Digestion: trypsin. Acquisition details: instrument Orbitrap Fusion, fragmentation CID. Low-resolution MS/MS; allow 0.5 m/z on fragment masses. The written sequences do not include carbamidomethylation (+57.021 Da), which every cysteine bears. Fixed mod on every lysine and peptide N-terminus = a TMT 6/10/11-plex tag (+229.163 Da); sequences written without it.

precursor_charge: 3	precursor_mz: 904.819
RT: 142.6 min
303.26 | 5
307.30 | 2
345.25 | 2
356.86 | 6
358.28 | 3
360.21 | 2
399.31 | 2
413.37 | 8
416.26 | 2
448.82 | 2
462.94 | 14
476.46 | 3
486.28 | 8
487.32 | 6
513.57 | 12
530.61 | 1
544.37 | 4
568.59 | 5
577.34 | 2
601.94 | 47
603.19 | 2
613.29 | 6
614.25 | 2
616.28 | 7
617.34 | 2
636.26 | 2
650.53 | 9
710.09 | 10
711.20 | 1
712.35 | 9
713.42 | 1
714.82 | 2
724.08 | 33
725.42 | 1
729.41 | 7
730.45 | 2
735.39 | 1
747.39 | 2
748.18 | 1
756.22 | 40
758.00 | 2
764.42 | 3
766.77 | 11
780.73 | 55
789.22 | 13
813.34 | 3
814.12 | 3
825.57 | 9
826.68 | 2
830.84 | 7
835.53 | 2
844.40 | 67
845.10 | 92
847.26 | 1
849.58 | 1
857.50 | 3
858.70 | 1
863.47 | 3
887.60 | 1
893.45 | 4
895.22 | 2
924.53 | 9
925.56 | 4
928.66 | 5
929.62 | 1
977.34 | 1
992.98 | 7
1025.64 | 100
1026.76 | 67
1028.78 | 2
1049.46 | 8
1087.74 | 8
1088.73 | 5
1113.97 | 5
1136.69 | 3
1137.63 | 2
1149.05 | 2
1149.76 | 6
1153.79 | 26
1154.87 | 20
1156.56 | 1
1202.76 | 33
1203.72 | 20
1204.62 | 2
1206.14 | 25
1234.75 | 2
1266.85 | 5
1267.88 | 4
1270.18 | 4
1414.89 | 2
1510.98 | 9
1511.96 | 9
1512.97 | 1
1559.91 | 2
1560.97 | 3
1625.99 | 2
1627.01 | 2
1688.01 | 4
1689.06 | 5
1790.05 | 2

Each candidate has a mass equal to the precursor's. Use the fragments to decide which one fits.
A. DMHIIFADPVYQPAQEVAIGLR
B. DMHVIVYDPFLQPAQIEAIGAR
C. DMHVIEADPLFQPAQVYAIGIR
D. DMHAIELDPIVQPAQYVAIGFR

DMHVIVYDPFLQPAQIEAIGAR, option B. b and y ion matches: 7 for A, 42 for B, 16 for C and 12 for D.

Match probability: 99%
Ion assignments: y3 = 303.26, b3++ = 307.30, b1 = 345.25, b4++ = 356.86, b5++ = 413.37, b6++ = 462.94, b2 = 476.46, y10++ = 513.57, b7++ = 544.37, y11-H2O++ = 568.59, y11++ = 577.34, b8++ = 601.94, b3 = 613.29, b3 isotope = 614.25, b9++ = 650.53, b4 = 712.35, b4 isotope = 713.42, b10++ = 724.08, y7 = 729.41, y7 isotope = 730.45, y14++ = 756.22, b11++ = 780.73, b5 = 825.57, b5 isotope = 826.68, b12++ = 844.40, y8 = 857.50, b6 = 924.53, b6 isotope = 925.56, y10 = 1025.64, y10 isotope = 1026.76, b16++ = 1049.46, b7 = 1087.74, b7 isotope = 1088.73, b17++ = 1113.97, y11-NH3 = 1136.69, y11-NH3 isotope = 1137.63, y11 = 1153.79, y11 isotope = 1154.87, b8 = 1202.76, b8 isotope = 1203.72, y12 = 1266.85, y12 isotope = 1267.88, y14 = 1510.98, y14 isotope = 1511.96, b11 = 1559.91, y15 = 1625.99, y15 isotope = 1627.01, b12 = 1688.01, b12 isotope = 1689.06